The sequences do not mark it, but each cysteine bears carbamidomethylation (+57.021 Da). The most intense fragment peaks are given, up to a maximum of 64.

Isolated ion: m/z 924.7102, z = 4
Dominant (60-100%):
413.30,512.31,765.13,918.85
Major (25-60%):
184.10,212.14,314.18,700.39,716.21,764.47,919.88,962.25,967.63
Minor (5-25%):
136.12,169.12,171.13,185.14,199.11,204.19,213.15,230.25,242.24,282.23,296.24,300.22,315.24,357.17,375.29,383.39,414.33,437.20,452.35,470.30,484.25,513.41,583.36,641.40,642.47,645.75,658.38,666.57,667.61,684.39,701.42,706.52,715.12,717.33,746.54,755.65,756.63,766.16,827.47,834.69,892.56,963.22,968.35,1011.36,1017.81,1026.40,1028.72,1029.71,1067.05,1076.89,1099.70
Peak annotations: nothing assigned
Ranking: none found

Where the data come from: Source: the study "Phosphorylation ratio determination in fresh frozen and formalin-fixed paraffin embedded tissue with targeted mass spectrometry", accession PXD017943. Species of origin: Homo sapiens. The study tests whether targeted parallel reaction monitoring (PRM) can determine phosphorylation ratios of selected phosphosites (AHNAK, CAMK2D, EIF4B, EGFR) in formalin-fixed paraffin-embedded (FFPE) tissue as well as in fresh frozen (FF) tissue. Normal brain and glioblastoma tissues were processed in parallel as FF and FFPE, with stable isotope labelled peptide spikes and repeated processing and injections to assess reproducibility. Sample details: material: fresh frozen brain tissue; clinical group: normal brain. MS used: Orbitrap Fusion Lumos. Fragment m/z values are accurate only to about 0.5.